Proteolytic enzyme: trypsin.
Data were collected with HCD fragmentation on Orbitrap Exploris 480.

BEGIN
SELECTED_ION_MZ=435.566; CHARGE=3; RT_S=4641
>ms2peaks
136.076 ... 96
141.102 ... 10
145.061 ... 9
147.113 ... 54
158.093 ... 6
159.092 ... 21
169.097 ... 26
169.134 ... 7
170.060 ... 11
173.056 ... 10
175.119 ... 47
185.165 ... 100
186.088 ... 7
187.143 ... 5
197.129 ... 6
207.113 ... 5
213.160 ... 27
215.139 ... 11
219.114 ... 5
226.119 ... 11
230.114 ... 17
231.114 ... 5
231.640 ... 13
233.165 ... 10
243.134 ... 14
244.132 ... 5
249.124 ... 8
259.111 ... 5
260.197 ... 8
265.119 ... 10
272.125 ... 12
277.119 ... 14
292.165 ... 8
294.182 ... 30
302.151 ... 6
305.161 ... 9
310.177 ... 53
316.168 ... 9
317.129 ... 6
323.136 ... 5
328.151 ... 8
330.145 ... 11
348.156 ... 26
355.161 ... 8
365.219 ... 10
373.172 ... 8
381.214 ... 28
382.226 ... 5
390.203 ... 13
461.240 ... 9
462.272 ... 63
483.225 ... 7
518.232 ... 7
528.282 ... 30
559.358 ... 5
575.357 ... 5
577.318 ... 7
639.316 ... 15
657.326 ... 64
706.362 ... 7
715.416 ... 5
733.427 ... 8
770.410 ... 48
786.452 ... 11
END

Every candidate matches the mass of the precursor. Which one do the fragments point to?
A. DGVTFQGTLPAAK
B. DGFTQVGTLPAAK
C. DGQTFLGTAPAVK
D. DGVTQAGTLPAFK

DGVTQAGTLPAFK (D). Counting the matched b and y ions gives 4 for A, 2 for B, 2 for C and 10 for D.

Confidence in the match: very high
What each peak is:
- 147.113: y1+
- 294.182: y2+
- 365.219: y3+
- 462.272: y4+
- 231.640: y4++
- 575.357: y5+
- 733.427: y7+
- 173.056: b2+
- 272.125: b3+
- 373.172: b4+
- 715.416: y7-H2O+
- 786.452: y8-H2O+
- 355.161: b4-H2O+
- 483.225: b5-H2O+
- 145.061: a2+
- 244.132: a3+
- 230.114: internal AGT
- 316.168: internal PAF